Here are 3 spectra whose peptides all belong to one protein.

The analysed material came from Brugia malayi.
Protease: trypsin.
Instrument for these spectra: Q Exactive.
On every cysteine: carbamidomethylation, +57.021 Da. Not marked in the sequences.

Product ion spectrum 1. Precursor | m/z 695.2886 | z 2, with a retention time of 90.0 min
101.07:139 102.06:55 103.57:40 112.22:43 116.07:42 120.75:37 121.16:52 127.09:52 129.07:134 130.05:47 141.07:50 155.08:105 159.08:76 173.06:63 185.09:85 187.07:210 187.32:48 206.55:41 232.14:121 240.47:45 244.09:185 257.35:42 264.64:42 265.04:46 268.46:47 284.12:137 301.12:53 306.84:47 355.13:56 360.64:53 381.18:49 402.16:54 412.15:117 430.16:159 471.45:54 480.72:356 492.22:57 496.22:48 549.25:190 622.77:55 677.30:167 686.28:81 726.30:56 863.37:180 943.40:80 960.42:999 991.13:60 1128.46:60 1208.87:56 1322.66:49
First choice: GADGEPGEQGMEGR
ID confidence: 99%
Assignments:
| m/z | ion |
|---|---|
| 101.07 | a2 |
| 102.06 | immonium E |
| 127.09 | int PG-28 |
| 129.07 | b2 |
| 155.08 | int PG |
| 159.08 | int AD-28 |
| 173.06 | int DG |
| 187.07 | int AD |
| 232.14 | y2 |
| 244.09 | b3 |
| 284.12 | int GEP |
| 301.12 | b4 |
| 402.16 | a5 |
| 412.15 | b5-18 |
| 430.16 | b5 |
| 480.72 | y9(2+) |
| 492.22 | y4 |
| 549.25 | y5 |
| 677.30 | y6 |
| 686.28 | p-18(2+) |
| 863.37 | y8 |
| 943.40 | y9-17 |
| 960.42 | y9 |

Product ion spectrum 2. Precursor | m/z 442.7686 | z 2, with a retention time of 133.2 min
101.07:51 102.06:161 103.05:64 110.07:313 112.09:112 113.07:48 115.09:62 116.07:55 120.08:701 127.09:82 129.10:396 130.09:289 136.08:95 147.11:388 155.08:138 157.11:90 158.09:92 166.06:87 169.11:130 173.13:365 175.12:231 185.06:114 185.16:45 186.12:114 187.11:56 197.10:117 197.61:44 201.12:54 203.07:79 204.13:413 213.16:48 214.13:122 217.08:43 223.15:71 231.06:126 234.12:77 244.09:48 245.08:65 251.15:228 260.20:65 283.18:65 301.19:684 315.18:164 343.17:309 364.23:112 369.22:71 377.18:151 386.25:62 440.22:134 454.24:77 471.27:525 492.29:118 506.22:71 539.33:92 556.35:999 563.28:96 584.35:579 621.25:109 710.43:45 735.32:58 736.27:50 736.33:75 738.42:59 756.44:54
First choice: RGSLGIPGK
ID confidence: 98%
Assignments:
| m/z | ion |
|---|---|
| 112.09 | immonium R-17 |
| 129.10 | y1-18 |
| 130.09 | y1-17 |
| 147.11 | y1 |
| 186.12 | y2-18 |
| 187.11 | y2-17 |
| 197.10 | b2-17 |
| 204.13 | y2 |
| 214.13 | b2 |
| 283.18 | y3-18 |
| 301.19 | y3 |
| 454.24 | b5-17 |
| 471.27 | b5 |
| 556.35 | a6 |
| 584.35 | b6 |
| 710.43 | a8 |
| 738.42 | b8 |
Further peaks fit a co-eluting peptide: IHLQVDDESDR, 3+, precursor 442.88. Ions: y1 175.12, b2 251.15, b3 364.23, y3 377.18, b4 492.29, y4 506.22, y5 621.25, y6 736.27

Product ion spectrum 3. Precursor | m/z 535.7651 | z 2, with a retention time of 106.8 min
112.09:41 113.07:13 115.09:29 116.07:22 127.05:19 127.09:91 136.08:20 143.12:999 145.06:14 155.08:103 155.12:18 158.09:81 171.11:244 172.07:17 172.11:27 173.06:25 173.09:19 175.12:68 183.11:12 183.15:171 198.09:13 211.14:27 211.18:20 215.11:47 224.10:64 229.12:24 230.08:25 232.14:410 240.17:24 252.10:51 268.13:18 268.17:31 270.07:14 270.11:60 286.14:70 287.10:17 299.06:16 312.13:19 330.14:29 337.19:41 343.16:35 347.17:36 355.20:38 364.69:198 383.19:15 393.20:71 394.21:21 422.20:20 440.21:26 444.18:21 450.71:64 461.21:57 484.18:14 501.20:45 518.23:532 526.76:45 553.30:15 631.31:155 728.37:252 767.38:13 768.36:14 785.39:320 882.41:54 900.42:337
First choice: GIDGPIGNDGR
ID confidence: 99%
Assignments:
| m/z | ion |
|---|---|
| 112.09 | immonium R-17 |
| 127.09 | int GP-28 |
| 143.12 | a2 |
| 145.06 | int DG-28 |
| 155.08 | int GP |
| 158.09 | y1-17 |
| 171.11 | b2 |
| 172.07 | int GN |
| 173.06 | int DG |
| 175.12 | y1 |
| 183.15 | int PI-28 |
| 211.14 | int PI |
| 215.11 | y2-17 |
| 229.12 | int ID |
| 230.08 | int ND |
| 232.14 | y2 |
| 268.13 | b3-18 |
| 268.17 | int GPI |
| 270.11 | int DGP |
| 286.14 | b3 |
| 287.10 | int GND |
| 330.14 | y3-17 |
| 343.16 | b4 |
| 347.17 | y3 |
| 364.69 | y7(2+) |
| 383.19 | int IDGP |
| 393.20 | y8(2+) |
| 422.20 | b5-18 |
| 440.21 | b5 |
| 444.18 | y4-17 |
| 450.71 | y9(2+) |
| 461.21 | y4 |
| 501.20 | y5-17 |
| 518.23 | y5 |
| 526.76 | p-18(2+) |
| 553.30 | b6 |
| 631.31 | y6 |
| 728.37 | y7 |
| 767.38 | y8-18 |
| 768.36 | y8-17 |
| 785.39 | y8 |
| 882.41 | y9-18 |
| 900.42 | y9 |

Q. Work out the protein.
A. Bm9021 (Bm1_13015, A0A0J9XNX4).

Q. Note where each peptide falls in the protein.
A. GIDGPIGNDGR (112-122), RGSLGIPGK (166-174), GADGEPGEQGMEGR (235-248).

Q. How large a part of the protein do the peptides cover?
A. In residues: 34 of 291, or 12%.